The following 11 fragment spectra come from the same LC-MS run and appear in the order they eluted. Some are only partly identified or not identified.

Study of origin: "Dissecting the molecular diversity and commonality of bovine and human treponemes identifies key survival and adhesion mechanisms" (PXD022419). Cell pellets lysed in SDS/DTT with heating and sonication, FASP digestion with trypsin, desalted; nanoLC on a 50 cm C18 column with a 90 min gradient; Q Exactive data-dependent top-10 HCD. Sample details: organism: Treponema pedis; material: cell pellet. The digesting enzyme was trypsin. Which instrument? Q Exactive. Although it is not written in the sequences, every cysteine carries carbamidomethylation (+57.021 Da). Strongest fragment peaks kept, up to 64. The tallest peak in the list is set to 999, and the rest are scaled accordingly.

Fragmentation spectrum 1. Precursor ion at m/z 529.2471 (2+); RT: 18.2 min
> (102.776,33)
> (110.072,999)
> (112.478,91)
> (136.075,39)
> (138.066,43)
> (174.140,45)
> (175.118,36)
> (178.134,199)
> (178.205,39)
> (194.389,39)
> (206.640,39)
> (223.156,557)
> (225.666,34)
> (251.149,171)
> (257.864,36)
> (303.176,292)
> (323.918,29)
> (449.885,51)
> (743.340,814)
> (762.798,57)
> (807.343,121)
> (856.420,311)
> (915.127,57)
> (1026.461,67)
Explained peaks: -
Call: unidentified

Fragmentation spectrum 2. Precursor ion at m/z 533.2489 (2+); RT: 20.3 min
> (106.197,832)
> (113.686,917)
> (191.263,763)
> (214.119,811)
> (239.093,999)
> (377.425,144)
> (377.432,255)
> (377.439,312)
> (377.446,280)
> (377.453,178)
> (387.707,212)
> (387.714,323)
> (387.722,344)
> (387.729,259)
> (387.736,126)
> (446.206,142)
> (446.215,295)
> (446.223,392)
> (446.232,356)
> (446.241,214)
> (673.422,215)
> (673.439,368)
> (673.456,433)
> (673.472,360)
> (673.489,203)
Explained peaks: 446.22 y4
Call: M[+15.9949]KNETSPDK (confidence 0.40)

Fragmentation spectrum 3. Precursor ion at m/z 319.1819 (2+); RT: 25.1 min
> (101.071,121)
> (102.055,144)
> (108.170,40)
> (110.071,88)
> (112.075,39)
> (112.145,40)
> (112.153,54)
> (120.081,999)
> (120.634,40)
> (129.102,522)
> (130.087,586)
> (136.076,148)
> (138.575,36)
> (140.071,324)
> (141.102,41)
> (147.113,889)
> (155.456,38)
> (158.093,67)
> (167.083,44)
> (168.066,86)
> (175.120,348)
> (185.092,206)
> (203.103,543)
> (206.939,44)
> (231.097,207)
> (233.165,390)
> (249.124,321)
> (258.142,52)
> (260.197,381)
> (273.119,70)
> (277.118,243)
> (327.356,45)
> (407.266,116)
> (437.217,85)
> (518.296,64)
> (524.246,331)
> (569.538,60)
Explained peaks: -
Call: unknown

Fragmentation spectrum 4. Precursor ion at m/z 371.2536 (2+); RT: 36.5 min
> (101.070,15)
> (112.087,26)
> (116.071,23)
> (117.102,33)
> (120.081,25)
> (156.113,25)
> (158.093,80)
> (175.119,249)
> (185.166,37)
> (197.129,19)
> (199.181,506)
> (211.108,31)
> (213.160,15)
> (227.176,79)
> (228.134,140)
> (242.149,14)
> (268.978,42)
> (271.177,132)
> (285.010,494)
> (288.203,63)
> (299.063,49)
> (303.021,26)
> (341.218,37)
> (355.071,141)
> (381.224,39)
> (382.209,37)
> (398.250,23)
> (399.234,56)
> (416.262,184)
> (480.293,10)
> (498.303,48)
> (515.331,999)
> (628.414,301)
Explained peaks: 175.12 y1, 416.26 y4, 515.33 y5, 628.41 y6, 227.18 b2, 158.09 y1-NH3, 398.25 y4-H2O, 399.23 y4-NH3, 498.30 y5-NH3, 199.18 a2, 185.17 int(LV-CO), 213.16 int(LV), 242.15 int(ALG), 341.22 int(VALG), 112.09 imm(R-NH3)
Call: ILVALGR (confidence 0.70)

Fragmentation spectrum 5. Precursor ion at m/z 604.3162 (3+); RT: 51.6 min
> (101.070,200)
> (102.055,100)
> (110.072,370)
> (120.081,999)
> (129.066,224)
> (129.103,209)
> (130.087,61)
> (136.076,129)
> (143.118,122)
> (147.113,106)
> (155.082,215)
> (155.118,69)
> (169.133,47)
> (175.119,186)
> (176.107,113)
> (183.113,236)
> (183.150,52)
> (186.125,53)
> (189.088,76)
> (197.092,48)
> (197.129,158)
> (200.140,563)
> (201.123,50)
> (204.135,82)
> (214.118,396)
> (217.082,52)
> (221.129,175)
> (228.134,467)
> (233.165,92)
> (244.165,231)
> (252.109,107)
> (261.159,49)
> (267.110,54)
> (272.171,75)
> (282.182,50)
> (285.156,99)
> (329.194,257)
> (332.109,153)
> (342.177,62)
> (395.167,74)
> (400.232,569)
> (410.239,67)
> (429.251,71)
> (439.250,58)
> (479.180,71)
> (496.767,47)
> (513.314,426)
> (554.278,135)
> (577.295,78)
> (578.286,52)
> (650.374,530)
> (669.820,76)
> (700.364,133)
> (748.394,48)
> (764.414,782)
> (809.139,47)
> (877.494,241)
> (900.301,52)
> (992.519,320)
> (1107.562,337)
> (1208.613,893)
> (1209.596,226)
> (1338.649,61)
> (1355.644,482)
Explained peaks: -
Call: no confident match
Part of the spectrum fits: GAVNLFTDDINHIAGPR [z=3] - 129.07 b2, 175.12 y1, 228.13 b3, 272.17 y2, 329.19 y3, 342.18 b4, 400.23 y4, 513.31 y5, 650.37 y6, 764.41 y7, 877.49 y8

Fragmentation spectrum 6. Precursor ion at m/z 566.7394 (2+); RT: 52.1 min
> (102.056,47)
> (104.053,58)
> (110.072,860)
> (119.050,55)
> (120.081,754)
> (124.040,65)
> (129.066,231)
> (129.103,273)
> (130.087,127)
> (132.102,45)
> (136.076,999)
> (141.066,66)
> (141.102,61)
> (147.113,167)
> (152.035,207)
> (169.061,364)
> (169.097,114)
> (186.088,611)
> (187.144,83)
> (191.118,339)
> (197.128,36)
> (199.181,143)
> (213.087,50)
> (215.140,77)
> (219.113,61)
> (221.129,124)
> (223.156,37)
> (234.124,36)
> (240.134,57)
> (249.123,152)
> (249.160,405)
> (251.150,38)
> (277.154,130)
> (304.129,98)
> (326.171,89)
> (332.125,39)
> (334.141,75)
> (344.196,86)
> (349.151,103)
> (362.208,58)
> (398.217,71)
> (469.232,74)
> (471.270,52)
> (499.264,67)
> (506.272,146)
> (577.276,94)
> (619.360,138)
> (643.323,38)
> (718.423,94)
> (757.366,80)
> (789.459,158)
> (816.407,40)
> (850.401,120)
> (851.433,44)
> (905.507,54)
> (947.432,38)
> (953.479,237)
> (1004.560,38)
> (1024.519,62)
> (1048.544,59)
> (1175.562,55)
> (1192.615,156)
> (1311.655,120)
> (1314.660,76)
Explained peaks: -
Call: no peptide assigned
Part of the spectrum fits: GQYLITFIHPAAPVNHEMVK [z=4] - 147.11 y1, 186.09 b2, 349.15 b3, 643.32 y5, 757.37 y6, 1024.52 y9, 1192.62 y11

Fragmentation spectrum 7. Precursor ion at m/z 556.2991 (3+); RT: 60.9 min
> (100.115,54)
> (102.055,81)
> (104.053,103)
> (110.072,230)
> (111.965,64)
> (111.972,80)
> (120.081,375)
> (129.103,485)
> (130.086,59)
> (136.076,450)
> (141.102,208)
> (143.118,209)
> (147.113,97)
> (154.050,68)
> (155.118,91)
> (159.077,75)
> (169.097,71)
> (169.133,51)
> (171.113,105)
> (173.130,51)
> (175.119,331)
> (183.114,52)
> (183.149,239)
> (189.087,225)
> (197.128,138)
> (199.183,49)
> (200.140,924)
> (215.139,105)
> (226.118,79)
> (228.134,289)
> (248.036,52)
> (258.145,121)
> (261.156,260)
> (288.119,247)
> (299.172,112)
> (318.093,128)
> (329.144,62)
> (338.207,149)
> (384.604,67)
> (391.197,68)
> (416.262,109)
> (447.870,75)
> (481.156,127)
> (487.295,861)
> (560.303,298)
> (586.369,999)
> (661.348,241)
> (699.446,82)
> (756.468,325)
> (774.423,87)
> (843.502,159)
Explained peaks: -
Call: unassigned

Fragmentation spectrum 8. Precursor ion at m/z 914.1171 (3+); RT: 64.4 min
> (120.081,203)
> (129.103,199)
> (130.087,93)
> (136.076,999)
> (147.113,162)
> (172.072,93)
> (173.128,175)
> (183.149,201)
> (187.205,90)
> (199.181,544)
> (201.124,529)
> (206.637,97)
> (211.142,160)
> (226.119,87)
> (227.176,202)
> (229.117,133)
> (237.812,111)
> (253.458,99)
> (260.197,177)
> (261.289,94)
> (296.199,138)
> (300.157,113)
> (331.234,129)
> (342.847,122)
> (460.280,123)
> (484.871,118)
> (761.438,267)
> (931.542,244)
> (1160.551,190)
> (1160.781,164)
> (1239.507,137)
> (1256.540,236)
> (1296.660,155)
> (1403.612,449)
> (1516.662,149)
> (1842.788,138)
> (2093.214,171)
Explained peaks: 147.11 y1, 260.20 y2, 331.23 y3, 460.28 y4, 761.44 y7, 931.54 y9, 1296.66 y12, 227.18 b2, 129.10 y1-H2O, 130.09 y1-NH3, 199.18 a2, 172.07 int(NG), 173.13 int(LS-CO), 183.15 int(PI-CO), 201.12 int(LS), 211.14 int(PI), 136.08 imm(Y)
Call: LINGDYSGDPIANNSDYGLSITEALK (confidence 0.90)

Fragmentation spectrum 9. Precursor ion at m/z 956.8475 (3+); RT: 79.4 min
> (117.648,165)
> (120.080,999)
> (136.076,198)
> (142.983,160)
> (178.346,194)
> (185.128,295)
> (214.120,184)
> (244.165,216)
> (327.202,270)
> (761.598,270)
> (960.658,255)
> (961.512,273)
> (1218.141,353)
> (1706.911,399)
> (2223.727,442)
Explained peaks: -
Call: unidentified

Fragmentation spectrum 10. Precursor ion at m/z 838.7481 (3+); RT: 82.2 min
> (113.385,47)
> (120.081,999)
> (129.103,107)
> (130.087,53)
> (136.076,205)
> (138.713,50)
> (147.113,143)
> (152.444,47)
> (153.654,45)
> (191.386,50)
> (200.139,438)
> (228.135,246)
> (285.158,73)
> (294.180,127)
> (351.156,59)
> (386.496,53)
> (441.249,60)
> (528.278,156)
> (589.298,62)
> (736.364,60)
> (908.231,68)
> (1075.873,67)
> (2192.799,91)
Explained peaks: 147.11 y1, 294.18 y2, 441.25 y3, 528.28 y4, 228.14 b2, 285.16 b3, 129.10 y1-H2O, 130.09 y1-NH3, 200.14 a2, 589.30 int(PSKEF), 736.36 int(PSKEFF), 120.08 imm(F), 136.08 imm(Y)
Call: NLGLDPSKEFFVFEEAYSFFK (confidence 0.90)

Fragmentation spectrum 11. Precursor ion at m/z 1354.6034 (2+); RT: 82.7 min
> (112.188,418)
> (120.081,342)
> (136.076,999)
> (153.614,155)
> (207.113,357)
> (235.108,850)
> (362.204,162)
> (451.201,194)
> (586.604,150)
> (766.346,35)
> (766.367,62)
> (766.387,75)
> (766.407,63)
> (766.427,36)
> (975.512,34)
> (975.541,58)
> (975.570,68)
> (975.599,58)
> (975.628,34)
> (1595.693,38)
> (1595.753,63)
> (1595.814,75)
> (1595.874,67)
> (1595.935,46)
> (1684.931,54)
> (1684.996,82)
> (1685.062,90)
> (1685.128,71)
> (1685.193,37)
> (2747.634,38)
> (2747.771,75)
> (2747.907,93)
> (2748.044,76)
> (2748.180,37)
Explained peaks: 766.41 y6, 235.11 b2, 207.11 a2, 120.08 imm(F), 136.08 imm(Y)
Call: AYYSFFEENEAEFDSIYDELVK (confidence 0.50)